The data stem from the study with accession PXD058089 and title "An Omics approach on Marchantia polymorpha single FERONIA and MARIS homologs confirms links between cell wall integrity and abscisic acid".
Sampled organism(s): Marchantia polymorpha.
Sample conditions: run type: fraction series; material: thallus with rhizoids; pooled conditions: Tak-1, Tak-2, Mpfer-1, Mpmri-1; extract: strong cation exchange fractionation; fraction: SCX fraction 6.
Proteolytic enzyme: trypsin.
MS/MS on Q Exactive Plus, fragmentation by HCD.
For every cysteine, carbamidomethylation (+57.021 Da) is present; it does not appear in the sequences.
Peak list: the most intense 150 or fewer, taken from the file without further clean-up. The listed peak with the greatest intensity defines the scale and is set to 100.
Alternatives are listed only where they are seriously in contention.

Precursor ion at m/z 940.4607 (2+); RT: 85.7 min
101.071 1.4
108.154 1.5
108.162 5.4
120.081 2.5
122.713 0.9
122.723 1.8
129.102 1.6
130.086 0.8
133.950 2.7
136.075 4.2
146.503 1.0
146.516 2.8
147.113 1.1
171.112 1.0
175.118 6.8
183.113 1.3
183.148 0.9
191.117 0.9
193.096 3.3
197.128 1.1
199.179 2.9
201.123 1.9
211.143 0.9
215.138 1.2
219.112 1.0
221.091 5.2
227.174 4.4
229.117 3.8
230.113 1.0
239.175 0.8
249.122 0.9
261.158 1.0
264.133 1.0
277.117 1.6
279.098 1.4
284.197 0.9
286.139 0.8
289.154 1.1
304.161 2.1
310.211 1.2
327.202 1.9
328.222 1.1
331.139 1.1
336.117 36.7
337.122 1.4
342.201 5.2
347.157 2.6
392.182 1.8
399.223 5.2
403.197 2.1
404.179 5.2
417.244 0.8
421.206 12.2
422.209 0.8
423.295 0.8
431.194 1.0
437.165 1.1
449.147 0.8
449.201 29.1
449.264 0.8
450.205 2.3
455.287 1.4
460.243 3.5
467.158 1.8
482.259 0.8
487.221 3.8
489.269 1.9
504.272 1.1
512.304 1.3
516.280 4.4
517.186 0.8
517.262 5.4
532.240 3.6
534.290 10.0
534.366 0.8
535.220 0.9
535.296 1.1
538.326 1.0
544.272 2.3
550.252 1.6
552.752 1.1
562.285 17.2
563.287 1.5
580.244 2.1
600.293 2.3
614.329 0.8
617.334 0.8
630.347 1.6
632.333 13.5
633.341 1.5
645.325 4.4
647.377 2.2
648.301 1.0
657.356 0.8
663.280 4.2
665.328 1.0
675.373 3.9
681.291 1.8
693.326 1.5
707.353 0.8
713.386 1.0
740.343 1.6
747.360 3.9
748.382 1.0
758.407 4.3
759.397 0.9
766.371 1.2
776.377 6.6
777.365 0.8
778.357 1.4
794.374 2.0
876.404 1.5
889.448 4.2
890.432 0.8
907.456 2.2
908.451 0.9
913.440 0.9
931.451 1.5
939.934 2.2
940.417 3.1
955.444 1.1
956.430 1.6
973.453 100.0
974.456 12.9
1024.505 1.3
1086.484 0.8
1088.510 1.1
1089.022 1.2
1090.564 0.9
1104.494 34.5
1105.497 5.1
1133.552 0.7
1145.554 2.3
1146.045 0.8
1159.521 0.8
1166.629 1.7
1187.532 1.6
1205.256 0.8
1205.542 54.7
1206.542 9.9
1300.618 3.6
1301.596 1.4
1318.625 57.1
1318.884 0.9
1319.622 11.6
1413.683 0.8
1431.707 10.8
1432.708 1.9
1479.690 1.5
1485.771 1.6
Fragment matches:
175.118 y1 +R
304.161 y2 +E
417.244 y3 +I
504.272 y4 +S
632.333 y5 +Q
747.360 y6 +D
876.404 y7 +E
973.453 y8 +P
1104.494 y9 +M
552.752 y9++
1205.542 y10 +T
1318.625 y11 +L
1431.707 y12 +I
221.091 b2 +GY
336.117 b3 +D
449.201 b4 +L
562.285 b5 +I
675.373 b6 +L
907.456 b8 +TM
1133.552 b10 +PE
614.329 y5-H2O
955.444 y8-H2O
956.430 y8-NH3
1086.484 y9-H2O
1187.532 y10-H2O
1300.618 y11-H2O
1301.596 y11-NH3
707.353 y12-H2O++
431.194 b4-H2O
544.272 b5-H2O
657.356 b6-H2O
758.407 b7-H2O
889.448 b8-H2O
193.096 a2
421.206 a4
534.290 a5
647.377 a6
931.451 precursor-H2O++
183.113 internal SI-H2O
197.128 internal LT-H2O
199.179 internal LI-CO
201.123 internal SI
215.138 internal LT
227.174 internal LI
229.117 internal DL
279.098 internal YD
310.211 internal ILT-H2O
328.222 internal ILT
342.201 internal DLI
392.182 internal YDL
455.287 internal DLIL
101.071 immonium Q
136.075 immonium Y
337.122 b3 isotope
422.209 a4 isotope
450.205 b4 isotope
535.296 a5 isotope
563.287 b5 isotope
633.341 y5 isotope
974.456 y8 isotope
1105.497 y9 isotope
1206.542 y10 isotope
1319.622 y11 isotope
1432.708 y12 isotope
Match: GYDLILTMPEDQSIER (confident, 99%)
Modifications: none | Explained intensity: 78% | Source protein: Cysteine synthase (AXG93_1913s1090, A0A176WIG9) | Protein positions: 237-252